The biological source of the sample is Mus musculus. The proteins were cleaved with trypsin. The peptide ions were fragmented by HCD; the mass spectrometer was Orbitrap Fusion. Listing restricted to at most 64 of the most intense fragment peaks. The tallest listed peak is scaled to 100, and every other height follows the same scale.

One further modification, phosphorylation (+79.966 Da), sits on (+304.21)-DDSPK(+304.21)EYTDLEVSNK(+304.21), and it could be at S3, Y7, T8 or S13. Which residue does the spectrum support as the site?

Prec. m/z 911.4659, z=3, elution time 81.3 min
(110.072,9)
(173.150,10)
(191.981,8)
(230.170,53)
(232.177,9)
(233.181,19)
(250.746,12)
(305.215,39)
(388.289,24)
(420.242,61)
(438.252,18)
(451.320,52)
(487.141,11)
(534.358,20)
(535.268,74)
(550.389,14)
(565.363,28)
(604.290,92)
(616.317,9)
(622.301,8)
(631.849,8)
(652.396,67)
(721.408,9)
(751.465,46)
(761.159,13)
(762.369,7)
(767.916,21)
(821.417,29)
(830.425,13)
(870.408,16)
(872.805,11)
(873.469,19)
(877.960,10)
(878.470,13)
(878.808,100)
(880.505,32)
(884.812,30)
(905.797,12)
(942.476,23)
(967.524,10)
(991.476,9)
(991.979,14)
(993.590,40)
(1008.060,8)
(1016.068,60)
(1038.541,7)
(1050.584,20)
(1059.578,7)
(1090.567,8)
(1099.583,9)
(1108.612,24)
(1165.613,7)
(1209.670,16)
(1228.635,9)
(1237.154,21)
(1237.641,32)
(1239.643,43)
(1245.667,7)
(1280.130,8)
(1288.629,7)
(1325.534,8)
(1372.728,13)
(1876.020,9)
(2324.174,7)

The site is S3, and the peptide is written (+304.21)-DDS(+79.97)PK(+304.21)EYTDLEVSNK(+304.21). S3 fits b5^2 at 616.317, y12^2 at 1016.068 and y9 at 1372.728; the alternative, Y7, fails to. Evidence: y12^2 at 1016.068, y8 at 1209.670 and y9 at 1372.728. Fits S3. Does not fit T8. When tested against y3 at 652.396, y4 at 751.465 and y12^2 at 1016.068, the placement at S3 holds and the placement at S13 does not.

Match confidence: almost certain
Assignments:
305.215 cleaved tag
420.242 b1
451.320 y1
535.268 b2
565.363 y2
604.290 b3-H3PO4
616.317 b5^2
631.849 b6-H3PO4^2
652.396 y3
751.465 y4
762.369 b7^2
821.417 b9-H3PO4^2
870.408 b9^2
877.960 b10-H3PO4^2
878.470 b10-H3PO4^2 iso1
878.808 parent-H3PO4^3
880.505 y5
905.797 parent-NH3^3
942.476 b11-H3PO4^2
991.476 b11^2
991.979 b11^2 iso1
993.590 y6
1016.068 y12^2
1038.541 PK(+304.21)EYTD internal
1050.584 y13-H3PO4^2
1090.567 y13-H2O^2
1108.612 y7
1209.670 y8
1372.728 y9